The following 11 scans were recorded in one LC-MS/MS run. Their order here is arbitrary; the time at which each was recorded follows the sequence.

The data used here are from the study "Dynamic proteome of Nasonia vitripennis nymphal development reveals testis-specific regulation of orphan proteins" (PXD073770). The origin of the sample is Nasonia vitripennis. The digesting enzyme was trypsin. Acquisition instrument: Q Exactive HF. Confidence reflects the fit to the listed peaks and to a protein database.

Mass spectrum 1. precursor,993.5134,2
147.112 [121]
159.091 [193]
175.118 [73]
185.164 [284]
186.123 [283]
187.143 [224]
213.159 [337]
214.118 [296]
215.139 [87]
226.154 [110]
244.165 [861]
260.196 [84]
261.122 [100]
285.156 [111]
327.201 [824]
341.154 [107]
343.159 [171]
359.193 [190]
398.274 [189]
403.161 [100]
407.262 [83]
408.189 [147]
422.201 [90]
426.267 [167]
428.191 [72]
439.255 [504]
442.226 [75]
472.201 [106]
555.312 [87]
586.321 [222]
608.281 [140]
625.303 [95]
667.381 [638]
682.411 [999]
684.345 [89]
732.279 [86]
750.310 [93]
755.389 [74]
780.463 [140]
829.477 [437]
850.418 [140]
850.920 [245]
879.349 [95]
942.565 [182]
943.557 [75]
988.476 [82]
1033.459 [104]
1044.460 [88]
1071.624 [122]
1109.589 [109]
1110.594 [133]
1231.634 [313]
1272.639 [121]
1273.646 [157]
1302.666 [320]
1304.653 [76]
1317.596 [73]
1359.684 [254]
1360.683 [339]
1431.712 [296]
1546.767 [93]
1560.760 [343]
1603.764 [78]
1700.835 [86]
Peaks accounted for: y1+ +K (147.112) | y2+ +P (244.165) | y3+ +D (359.193) | y6+ +PLL (682.411) | y7+ +F (829.477) | y8+ +L (942.565) | y10+ +C(cam)E (1231.634) | y11+ +A (1302.666) | y12+ +E (1431.712) | y13+ +E (1560.760) | b2+ +IV (213.159) | b3+ +N (327.201) | b4+ +V (426.267) | b5+ +E (555.312) | b7+ +EA (755.389) | b9+ +C(cam)E (1044.460) | y2-H2O+ (226.154) | a2+ (185.164) | a4+ (398.274) | internal VN-CO (186.123) | internal VN (214.118) | internal NVE (343.159) | internal C(cam)EL (403.161) | internal PLLD (439.255) | internal VNVE (442.226) | internal NVEE (472.201)
Top hit: IVNVEEAC(cam)ELFPLLDPK - almost certain, 99%
Elution time: 86.6 minutes

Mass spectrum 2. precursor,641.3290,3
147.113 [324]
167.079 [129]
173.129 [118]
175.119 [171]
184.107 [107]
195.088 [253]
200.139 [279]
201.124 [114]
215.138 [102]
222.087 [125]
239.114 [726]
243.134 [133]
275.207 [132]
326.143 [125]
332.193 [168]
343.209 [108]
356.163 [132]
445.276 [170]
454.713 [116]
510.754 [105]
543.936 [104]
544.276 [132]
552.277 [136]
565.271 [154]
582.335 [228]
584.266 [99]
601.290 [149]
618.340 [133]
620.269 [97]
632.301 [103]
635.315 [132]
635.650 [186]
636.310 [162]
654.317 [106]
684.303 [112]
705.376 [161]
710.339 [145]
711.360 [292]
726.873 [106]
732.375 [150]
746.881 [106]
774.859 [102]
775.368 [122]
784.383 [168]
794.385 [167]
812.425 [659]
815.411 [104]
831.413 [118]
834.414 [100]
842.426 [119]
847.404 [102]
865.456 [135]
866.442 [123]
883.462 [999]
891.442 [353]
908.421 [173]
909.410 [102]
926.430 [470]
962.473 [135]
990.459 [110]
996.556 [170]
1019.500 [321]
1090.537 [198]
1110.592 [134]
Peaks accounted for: y1+ +K (147.113) | y3+ +GQ (332.193) | y4+ +L (445.276) | y5+ +H (582.335) | y7+ +TE (812.425) | y8+ +A (883.462) | y10+ +NI (1110.592) | b2+ +TH (239.114) | b3+ +S (326.143) | b6+ +LSQ (654.317) | b9+ +GTN (926.430) | y8-H2O+ (865.456) | y8-NH3+ (866.442) | b6-H2O+ (636.310) | b8-H2O+ (794.385) | b9-H2O+ (908.421) | b9-NH3+ (909.410) | b9-H2O++ (454.713) | precursor-NH3+++ (635.650) | internal SL-CO (173.129) | internal SL (201.124)
Top hit: THSLSQGTNIATEHLGQK - almost certain, 99%
Elution time: 28.2 minutes

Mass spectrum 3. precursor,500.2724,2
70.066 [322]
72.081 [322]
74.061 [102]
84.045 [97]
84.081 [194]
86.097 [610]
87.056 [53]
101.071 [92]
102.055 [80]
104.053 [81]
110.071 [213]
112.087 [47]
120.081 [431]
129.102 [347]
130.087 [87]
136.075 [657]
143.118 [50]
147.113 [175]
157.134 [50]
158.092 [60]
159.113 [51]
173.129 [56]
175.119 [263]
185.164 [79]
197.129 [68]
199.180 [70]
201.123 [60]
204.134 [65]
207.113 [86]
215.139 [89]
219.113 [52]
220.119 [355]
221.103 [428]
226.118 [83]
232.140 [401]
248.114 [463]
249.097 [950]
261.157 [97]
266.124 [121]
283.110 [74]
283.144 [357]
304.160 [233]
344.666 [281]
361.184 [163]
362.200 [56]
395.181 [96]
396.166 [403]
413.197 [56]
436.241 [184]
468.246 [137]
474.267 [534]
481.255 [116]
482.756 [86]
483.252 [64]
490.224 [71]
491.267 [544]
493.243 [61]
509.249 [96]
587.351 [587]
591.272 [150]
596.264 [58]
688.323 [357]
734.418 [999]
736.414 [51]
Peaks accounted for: y1+ +R (175.119) | y2+ +G (232.140) | y3+ +E (361.184) | y4+ +L (474.267) | y5+ +I (587.351) | y6+ +F (734.418) | y7++ +H (436.241) | b2+ +QH (266.124) | b3+ +F (413.197) | y1-NH3+ (158.092) | b2-H2O+ (248.114) | b2-NH3+ (249.097) | b3-H2O+ (395.181) | b3-NH3+ (396.166) | b4-NH3+ (509.249) | a1+ (101.071) | precursor-H2O++ (491.267) | imm. E-H2O (84.045) | imm. L/I (86.097) | imm. E (102.055) | imm. H (110.071) | imm. R-NH3 (112.087) | imm. F (120.081)
Top hit: QHFILEGR - almost certain, 99%
Elution time: 32.0 minutes

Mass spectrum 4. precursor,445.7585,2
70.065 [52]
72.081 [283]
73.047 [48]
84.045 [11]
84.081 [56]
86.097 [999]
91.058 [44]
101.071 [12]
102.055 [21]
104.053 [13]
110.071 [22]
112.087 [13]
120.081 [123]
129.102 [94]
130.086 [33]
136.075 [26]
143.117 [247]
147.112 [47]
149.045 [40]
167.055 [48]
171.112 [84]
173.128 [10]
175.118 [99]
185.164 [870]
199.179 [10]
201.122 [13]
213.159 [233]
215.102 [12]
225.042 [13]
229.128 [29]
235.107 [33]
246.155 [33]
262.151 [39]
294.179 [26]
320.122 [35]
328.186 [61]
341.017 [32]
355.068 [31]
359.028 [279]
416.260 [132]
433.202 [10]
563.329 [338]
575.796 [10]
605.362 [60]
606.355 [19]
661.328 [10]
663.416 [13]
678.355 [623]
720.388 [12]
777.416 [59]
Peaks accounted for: y1+ +R (175.118) | y2+ +A (246.155) | y4+ +GL (416.260) | y5+ +F (563.329) | y6+ +D (678.355) | y7+ +V (777.416) | b2+ +LV (213.159) | b3+ +D (328.186) | y2-NH3+ (229.128) | y6-NH3+ (661.328) | a2+ (185.164) | internal GL-CO (143.117) | internal GL (171.112) | internal VD (215.102) | internal DFG (320.122) | imm. V (72.081) | imm. L/I (86.097) | imm. R-NH3 (112.087) | imm. F (120.081)
Top hit: LVDFGLAR - almost certain, 99%
Elution time: 58.6 minutes

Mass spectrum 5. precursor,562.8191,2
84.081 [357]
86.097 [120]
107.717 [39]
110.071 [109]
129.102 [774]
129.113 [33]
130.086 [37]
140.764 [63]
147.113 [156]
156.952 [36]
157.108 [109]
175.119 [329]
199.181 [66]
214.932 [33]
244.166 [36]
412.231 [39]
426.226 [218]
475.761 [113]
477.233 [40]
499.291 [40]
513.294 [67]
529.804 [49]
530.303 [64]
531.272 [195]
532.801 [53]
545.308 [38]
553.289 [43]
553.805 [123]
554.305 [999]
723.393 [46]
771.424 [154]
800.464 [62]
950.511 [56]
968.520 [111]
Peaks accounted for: y1+ +R (175.119) | y9+ (968.520) | b5+ (499.291) | b7+ +SH (723.393) | b8++ +Q (426.226) | b9+ +V (950.511) | b9++ (475.761) | y1-H2O+ (157.108) | a1+ (129.113) | precursor-H2O++ (553.805) | precursor-NH3++ (554.305) | imm. L/I (86.097) | imm. H (110.071)
Top hit: RALSASHQVR - highly likely, 95%
Elution time: 9.1 minutes

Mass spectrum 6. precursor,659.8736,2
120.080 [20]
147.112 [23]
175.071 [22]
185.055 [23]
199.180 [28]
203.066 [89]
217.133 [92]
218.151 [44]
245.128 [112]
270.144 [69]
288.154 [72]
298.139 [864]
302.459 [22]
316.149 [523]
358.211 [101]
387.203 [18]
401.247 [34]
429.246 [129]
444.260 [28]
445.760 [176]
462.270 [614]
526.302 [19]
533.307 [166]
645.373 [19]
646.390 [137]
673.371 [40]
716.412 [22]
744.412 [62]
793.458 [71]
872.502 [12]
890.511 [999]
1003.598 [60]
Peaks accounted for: y1+ +K (147.112) | y2+ +A (218.151) | y4+ +PF (462.270) | y5+ +A (533.307) | y6+ +L (646.390) | y7+ +F (793.458) | y8+ +P (890.511) | y8++ (445.760) | y9+ +I (1003.598) | b2+ +DS (203.066) | b3+ +I (316.149) | y4-H2O+ (444.260) | b2-H2O+ (185.055) | b3-H2O+ (298.139) | a2+ (175.071) | a3+ (288.154) | internal PF-CO (217.133) | internal PF (245.128) | internal IPF (358.211) | internal APFA (387.203) | internal PFLA (429.246) | internal PFLAP (526.302) | internal PFLAPF (673.371) | imm. F (120.080)
Top hit: DSIIPFLAPFAK - almost certain, 99%
Elution time: 89.0 minutes

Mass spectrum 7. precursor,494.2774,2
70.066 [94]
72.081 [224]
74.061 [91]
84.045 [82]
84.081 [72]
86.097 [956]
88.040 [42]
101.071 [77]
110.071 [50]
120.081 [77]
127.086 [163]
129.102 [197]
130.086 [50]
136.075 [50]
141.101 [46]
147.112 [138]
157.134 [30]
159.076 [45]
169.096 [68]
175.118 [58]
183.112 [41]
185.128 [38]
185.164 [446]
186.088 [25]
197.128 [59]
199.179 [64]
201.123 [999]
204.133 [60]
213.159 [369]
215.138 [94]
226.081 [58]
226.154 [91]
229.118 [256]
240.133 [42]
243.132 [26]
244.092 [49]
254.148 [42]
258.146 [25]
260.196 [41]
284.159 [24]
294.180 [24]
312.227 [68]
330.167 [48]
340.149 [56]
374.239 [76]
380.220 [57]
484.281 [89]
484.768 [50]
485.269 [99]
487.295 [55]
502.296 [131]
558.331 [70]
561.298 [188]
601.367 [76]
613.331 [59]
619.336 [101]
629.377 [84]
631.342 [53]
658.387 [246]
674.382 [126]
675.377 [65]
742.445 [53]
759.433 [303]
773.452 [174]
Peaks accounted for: y1+ +K (147.112) | y2+ +L (260.196) | y3+ +N (374.239) | y4+ +Q (502.296) | y5+ +V (601.367) | y6+ +G (658.387) | y7+ +T (759.433) | y7++ (380.220) | b2+ +DL (229.118) | b3+ +T (330.167) | y1-H2O+ (129.102) | y1-NH3+ (130.086) | a1+ (88.040) | a2+ (201.123) | precursor-H2O++ (485.269) | internal TG (159.076) | internal LT-H2O (197.128) | internal LT (215.138) | internal TGV-H2O (240.133) | internal TGV (258.146) | imm. V (72.081) | imm. T (74.061) | imm. Q-NH3 (84.045) | imm. K-NH3 (84.081) | imm. L/I (86.097) | imm. Q (101.071)
Top hit: DLTGVQNLK - almost certain, 99%
Probably mixed in: IVVLGSGGVGK (2+), giving y2+ (204.133) | b2+ (213.159) | b3+ (312.227) | y7+ (561.298) | y8+ (674.382) | y9+ (773.452)
Elution time: 42.1 minutes

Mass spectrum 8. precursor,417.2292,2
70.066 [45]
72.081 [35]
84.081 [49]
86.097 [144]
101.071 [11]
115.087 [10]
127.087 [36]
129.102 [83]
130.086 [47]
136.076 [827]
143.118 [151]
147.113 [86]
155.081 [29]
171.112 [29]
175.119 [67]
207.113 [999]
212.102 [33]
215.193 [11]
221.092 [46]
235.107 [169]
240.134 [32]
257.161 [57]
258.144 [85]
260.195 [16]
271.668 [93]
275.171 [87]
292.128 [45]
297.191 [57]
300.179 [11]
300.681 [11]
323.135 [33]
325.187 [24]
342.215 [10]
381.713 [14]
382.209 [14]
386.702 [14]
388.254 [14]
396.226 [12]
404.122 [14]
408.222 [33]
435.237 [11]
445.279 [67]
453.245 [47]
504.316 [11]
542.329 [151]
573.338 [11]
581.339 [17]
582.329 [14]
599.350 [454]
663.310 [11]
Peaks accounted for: y1+ +K (147.113) | y2+ +Q (275.171) | y3+ +L (388.254) | y4+ +G (445.279) | y5+ +P (542.329) | y5++ (271.668) | y6+ +G (599.350) | y6++ (300.179) | y7++ +Y (381.713) | b2+ +AY (235.107) | b3+ +G (292.128) | y1-H2O+ (129.102) | y1-NH3+ (130.086) | y2-H2O+ (257.161) | y2-NH3+ (258.144) | y6-NH3+ (582.329) | a2+ (207.113) | precursor-H2O++ (408.222) | internal GP-CO (127.087) | internal GL-CO (143.118) | internal GP (155.081) | internal GL (171.112) | internal GPG (212.102) | internal YG (221.092) | internal GPGL (325.187) | internal PGLQ (396.226) | imm. P (70.066) | imm. K-NH3 (84.081) | imm. L/I (86.097) | imm. Q (101.071) | imm. Y (136.076)
Top hit: AYGPGLQK - almost certain, 99%
Elution time: 22.6 minutes

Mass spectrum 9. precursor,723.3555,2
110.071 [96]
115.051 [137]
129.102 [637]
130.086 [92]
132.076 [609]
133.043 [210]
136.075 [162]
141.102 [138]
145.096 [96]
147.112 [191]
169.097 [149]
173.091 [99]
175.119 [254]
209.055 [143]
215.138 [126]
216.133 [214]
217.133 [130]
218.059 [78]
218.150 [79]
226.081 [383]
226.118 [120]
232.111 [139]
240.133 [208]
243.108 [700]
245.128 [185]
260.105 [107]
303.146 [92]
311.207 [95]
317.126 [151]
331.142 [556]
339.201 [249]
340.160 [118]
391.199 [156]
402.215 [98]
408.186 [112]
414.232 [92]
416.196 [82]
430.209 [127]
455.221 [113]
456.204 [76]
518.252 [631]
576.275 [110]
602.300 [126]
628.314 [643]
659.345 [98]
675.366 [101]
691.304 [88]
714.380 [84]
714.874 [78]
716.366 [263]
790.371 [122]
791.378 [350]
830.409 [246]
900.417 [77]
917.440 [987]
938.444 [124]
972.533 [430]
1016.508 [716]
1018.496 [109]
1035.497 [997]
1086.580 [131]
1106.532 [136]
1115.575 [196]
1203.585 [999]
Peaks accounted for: y1+ +R (175.119) | y6+ (659.345) | y7+ +G (716.366) | y8+ +N (830.409) | y9+ +S (917.440) | y10+ +V (1016.508) | y11+ +V (1115.575) | b3+ +LGC(cam) (331.142) | b4+ +V (430.209) | y9-NH3+ (900.417) | a3+ (303.146) | a4+ (402.215) | internal GC(cam)V (317.126) | internal GC(cam)VV (416.196) | imm. C(cam) (133.043)
Top hit: LGC(cam)VVSNGGENAIR - highly likely, 90%
Probably mixed in: NQPAPFYPNQNR (2+), giving b2+ (243.108) | b3+ (340.160) | y5+ (628.314) | y6+ (791.378) | y7+ (938.444) | y8+ (1035.497) | y9+ (1106.532) | y10+ (1203.585)
Elution time: 37.1 minutes

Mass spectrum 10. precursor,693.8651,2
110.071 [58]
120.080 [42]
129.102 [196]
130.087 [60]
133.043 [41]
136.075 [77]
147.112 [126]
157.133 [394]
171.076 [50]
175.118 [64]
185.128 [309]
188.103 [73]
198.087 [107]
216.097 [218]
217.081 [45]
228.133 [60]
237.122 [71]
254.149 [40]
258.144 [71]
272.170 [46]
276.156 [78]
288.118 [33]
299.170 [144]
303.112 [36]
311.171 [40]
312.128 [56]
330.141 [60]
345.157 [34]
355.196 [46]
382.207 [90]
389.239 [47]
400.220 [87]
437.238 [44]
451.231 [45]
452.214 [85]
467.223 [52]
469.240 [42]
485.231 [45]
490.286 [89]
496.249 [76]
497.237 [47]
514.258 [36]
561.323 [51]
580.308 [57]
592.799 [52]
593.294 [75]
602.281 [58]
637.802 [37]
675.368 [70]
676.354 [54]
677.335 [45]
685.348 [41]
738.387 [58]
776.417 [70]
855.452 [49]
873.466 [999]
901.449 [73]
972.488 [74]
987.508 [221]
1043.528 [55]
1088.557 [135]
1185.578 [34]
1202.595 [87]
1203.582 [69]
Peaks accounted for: y1+ +K (147.112) | y2+ +E (276.156) | y3+ +I (389.239) | y4+ +T (490.286) | y5+ +A (561.323) | y6+ +N (675.368) | y7+ +T (776.417) | y8+ +P (873.466) | y8++ (437.238) | y9+ +N (987.508) | y10+ +T (1088.557) | y11+ +N (1202.595) | b2+ +AL (185.128) | b3+ +N (299.170) | b4+ +T (400.220) | b5+ +N (514.258) | y1-H2O+ (129.102) | y1-NH3+ (130.087) | y2-H2O+ (258.144) | y8-H2O+ (855.452) | y11-NH3+ (1185.578) | y11-H2O++ (592.799) | b4-H2O+ (382.207) | b5-H2O+ (496.249) | b5-NH3+ (497.237) | a2+ (157.133) | precursor-NH3++ (685.348) | internal NT-CO (188.103) | internal NT-H2O (198.087) | internal NT (216.097) | internal LN (228.133) | internal NTN-H2O (312.128) | internal NTN (330.141) | internal PTNAT (485.231)
Top hit: ALNTNPTNATIEK - almost certain, 99%
Probably mixed in: IAC(cam)AAYSHELPR (2+), giving y1+ (175.118) | y2+ (272.170) | b3+ (345.157) | y6+ (738.387) | y7+ (901.449) | y8+ (972.488) | y9+ (1043.528)
Elution time: 31.7 minutes

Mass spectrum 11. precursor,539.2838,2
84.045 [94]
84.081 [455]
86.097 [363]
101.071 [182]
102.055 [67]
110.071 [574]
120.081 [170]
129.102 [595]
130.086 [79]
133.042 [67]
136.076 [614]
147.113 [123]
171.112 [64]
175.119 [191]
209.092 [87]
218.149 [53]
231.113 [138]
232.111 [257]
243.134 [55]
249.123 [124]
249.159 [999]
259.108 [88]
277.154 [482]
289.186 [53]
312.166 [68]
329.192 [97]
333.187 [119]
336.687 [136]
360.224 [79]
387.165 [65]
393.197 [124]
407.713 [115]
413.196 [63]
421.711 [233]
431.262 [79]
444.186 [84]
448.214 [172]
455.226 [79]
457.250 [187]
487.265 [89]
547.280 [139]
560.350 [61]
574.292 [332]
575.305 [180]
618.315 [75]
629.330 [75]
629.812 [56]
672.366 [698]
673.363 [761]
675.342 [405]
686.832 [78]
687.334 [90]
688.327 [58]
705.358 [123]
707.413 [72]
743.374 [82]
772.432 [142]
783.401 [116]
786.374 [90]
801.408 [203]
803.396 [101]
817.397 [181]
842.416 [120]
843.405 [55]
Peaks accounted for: y1+ +K (147.113) | y2+ +A (218.149) | y3+ +A (289.186) | y4+ +A (360.224) | y5+ +A (431.262) | y8+ +PGS (672.366) | y8++ (336.687) | y9+ +E (801.408) | b2+ +YL (277.154) | y1-H2O+ (129.102) | y1-NH3+ (130.086) | y9-H2O+ (783.401) | a2+ (249.159) | internal PGSAAA (455.226) | imm. E-H2O (84.045) | imm. K-NH3 (84.081) | imm. L/I (86.097) | imm. E (102.055) | imm. Y (136.076)
Top hit: YLEPGSAAAAK - almost certain, 99%
Probably mixed in: EFQGAVDSAR (2+), giving y1+ (175.119) | y3+ (333.187) | y4+ (448.214) | y5+ (547.280) | y6+ (618.315) | y7+ (675.342) | y8+ (803.396)
Elution time: 25.8 minutes